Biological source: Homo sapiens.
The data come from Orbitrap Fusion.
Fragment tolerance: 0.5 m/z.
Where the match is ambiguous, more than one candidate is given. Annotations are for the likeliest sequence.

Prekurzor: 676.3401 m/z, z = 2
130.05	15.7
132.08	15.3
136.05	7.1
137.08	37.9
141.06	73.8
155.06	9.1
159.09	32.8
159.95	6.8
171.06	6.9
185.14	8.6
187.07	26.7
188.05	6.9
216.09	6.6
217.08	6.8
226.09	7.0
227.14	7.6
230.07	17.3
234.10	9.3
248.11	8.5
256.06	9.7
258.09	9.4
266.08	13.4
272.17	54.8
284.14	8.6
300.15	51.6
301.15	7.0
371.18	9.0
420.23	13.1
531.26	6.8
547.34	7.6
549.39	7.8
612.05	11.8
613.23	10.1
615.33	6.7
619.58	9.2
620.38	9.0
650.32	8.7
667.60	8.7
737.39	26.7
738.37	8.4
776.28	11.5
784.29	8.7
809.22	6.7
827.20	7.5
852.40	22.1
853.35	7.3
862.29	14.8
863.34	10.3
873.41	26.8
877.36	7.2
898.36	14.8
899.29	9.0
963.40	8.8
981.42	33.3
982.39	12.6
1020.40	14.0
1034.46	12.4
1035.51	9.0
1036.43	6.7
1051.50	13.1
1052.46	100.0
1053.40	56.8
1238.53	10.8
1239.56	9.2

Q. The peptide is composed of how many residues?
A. Residue count: 11.

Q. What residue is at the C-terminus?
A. Lysine, K.

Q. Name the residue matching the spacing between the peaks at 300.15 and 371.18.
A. The spacing of 71.03 matches alanine (A), whose residue mass is 71.04.

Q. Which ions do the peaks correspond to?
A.
  155.06 y1 +K(+8)
  284.14 y2 +E
  420.23 y3 +K(+8)
  549.39 y4 +E
  650.32 y5 +T
  737.39 y6 +S
  852.40 y7 +D
  981.42 y8 +E
  1052.46 y9 +A
  1238.53 y10 +W
  300.15 b2 +LW
  371.18 b3 +A
  615.33 b5 +ED
  137.08 y1-H2O
  266.08 y2-H2O
  531.26 y4-H2O
  963.40 y8-H2O
  1034.46 y9-H2O
  1051.50 b9-NH3
  272.17 a2
  667.60 precursor-H2O^2
  159.09 imm(W)
  738.37 y6+i
  853.35 y7+i
  982.39 y8+i
  1035.51 y9-H2O+i
  1053.40 y9+i
  1239.56 y10+i

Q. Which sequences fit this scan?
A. LWAEDSTEK(+8)EK(+8)
Chance of being right: 99%

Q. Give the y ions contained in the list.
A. y1, y2, y3, y4, y5, y6, y7, y8, y9 and y10.

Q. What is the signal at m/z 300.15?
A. Peak m/z 300.15 -> b2: the first 2 residues (LW), charge 1+.

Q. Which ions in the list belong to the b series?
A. b2, b3 and b5.

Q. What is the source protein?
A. Protein phosphatase 1 regulatory subunit 12A (PPP1R12A, O14974), residues 613 to 623.